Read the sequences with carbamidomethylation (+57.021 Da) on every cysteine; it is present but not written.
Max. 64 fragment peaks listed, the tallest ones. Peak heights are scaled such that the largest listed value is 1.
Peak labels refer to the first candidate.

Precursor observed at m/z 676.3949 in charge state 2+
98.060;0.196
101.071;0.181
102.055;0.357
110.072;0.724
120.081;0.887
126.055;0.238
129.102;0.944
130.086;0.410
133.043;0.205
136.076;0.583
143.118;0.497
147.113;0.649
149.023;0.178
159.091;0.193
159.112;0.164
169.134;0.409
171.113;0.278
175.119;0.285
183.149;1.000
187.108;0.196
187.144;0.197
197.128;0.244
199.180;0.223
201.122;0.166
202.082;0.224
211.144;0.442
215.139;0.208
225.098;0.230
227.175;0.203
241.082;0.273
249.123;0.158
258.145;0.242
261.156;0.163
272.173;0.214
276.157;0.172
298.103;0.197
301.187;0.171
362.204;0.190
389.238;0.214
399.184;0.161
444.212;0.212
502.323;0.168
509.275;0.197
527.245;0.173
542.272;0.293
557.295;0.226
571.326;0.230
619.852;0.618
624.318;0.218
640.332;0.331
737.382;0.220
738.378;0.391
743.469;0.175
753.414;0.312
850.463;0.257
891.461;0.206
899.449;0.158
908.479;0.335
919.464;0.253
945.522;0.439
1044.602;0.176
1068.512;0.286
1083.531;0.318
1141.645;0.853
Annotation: 147.113 (y1 +K) | 276.157 (y2 +E) | 389.238 (y3 +L) | 502.323 (y4 +L) | 743.469 (y6 +QL) | 945.522 (y8 +SD) | 1044.602 (y9 +V) | 1141.645 (y10 +P) | 571.326 (y10 2+) | 619.852 (y11 2+ +P) | 211.144 (b2 +LP) | 737.382 (b7) | 850.463 (b8 +L) | 129.102 (y1-H2O) | 130.086 (y1-NH3) | 258.145 (y2-H2O) | 183.149 (a2) | 444.212 (SDQL internal) | 527.245 (PVSDQ internal) | 640.332 (PVSDQL internal) | 101.071 (immonium Q) | 102.055 (immonium E)
Top candidate: LPPVSDQLLLEK
Certainty: 99%
Monoisotopic mass: 1350.7759 Da
Precursor error: -0.5 ppm
Share of listed intensity explained: 43%
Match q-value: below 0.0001
Neutral mass: 1350.775 Da
Order taken from the database: S5-D6

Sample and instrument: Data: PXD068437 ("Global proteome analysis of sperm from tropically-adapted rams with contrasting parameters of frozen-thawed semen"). The sample originates from Ovis aries. Washed sperm lysed in urea buffer, acetone-precipitated, reduced with DTT, alkylated with iodoacetamide, trypsin digested, C18 desalted; nano-UHPLC C18 with 170 min gradient, Q Exactive Plus, positive-mode DDA top-20 HCD, technical duplicates. The protein sample was treated with trypsin for digestion. The peptides were measured on Q Exactive Plus.